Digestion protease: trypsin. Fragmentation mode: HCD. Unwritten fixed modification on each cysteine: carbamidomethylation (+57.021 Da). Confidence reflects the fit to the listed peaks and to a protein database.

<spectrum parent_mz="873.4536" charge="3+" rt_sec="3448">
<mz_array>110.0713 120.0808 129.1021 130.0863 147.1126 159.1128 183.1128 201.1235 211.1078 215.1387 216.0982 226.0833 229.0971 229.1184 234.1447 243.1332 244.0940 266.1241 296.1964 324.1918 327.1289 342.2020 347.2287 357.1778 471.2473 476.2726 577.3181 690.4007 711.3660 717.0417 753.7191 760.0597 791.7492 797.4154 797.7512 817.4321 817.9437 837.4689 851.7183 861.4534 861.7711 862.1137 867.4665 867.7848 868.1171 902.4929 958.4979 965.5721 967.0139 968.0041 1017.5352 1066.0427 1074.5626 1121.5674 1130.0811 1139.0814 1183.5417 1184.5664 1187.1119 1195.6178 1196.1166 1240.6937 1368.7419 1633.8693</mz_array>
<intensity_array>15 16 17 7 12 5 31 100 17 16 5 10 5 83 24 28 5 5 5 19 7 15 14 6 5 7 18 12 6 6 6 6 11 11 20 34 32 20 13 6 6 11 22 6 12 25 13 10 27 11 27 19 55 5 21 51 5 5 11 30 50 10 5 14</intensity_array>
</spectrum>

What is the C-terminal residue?
The residue is lysine (K).

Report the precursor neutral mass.
That works out to 2617.339 Da: (m/z − 1.00728) × 3.

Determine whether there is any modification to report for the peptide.
Modifications to report: none.

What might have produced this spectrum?
EVIENTEAVHQQFQKFLTEISK - 99%

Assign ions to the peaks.
  110.0713 imm(H)
  120.0808 imm(F)
  129.1021 y1-18
  130.0863 y1-17
  147.1126 y1
  201.1235 a2
  211.1078 b2-18
  215.1387 int LT
  216.0982 int NT
  226.0833 int EN-18
  229.1184 b2
  234.1447 y2
  243.1332 int IE
  244.0940 int EN
  266.1241 int HQ
  324.1918 b3-18
  342.2020 b3
  347.2287 y3
  357.1778 int IEN
  471.2473 b4
  476.2726 y4
  577.3181 y5
  690.4007 y6
  797.4154 y20^3
  797.7512 y20^3 isotope
  817.4321 y13^2
  837.4689 y7
  867.7848 parent-17^3
  868.1171 parent-17^3 isotope
  902.4929 y15^2
  958.4979 y16-17^2
  965.5721 y8
  967.0139 y16^2
  1017.5352 y17^2
  1066.0427 y18-17^2
  1074.5626 y18^2
  1130.0811 y19-18^2
  1139.0814 y19^2
  1187.1119 y20-17^2
  1195.6178 y20^2
  1196.1166 y20^2 isotope
  1240.6937 y10
  1368.7419 y11
  1633.8693 y13